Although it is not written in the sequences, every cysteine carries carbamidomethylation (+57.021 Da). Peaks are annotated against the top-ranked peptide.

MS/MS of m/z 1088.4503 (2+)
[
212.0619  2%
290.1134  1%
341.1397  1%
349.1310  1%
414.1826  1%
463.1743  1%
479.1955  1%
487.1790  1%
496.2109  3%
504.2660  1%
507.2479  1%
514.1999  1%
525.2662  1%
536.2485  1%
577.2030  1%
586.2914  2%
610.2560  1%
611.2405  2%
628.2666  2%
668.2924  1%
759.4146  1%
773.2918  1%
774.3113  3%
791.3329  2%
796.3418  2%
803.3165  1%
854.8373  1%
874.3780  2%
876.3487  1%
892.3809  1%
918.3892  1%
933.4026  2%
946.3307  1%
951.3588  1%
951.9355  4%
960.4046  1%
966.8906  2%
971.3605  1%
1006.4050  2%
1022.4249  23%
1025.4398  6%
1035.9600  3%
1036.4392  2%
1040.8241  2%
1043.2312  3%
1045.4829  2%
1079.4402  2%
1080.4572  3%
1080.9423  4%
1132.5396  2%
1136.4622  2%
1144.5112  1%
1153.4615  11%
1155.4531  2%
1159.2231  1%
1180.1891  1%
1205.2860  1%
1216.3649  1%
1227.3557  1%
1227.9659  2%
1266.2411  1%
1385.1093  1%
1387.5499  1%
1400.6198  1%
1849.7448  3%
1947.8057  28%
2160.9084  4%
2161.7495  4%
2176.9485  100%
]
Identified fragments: 496.2109 -> b5-H2O | 536.2485 -> y4 | 610.2560 -> b6-H2O | 611.2405 -> b6-NH3 | 628.2666 -> b6 | 774.3113 -> b7-NH3 | 791.3329 -> b7 | 796.3418 -> y6 | 874.3780 -> b8-H2O | 892.3809 -> b8 | 1006.4050 -> b9-NH3 | 1022.4249 -> y8 | 1079.4402 -> precursor-H2O++ | 1136.4622 -> b10-H2O | 1153.4615 -> y9 | 1947.8057 -> y16
Peptide: NNPSTNYTMMPEEMM[Oxidation]NQK, 85% or something unlisted, 15%
Calculated monoisotopic mass: 2174.8741 Da
Precursor error: +5.5 ppm
Share of listed intensity explained: 31%
Bonds covered: 8 of 17
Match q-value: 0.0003
Source protein: Sulfotransferase 1E1 (Sult1e1, P49891)
Residues: 234-251
Species: Mus musculus
Observed mass: 2174.886 Da

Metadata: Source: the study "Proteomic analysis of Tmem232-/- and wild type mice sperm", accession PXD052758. Source organism: Mus musculus. Experimental condition: material: sperm from caudal epididymis; time: 8 weeks old; multiplexed genotypes: Tmem232 knockout and wild type. Enzyme used for proteolysis: trypsin. Acquired on timsTOF Pro. These are deconvoluted peaks, so an ion of higher charge, the precursor included, can appear at its 1+ m/z.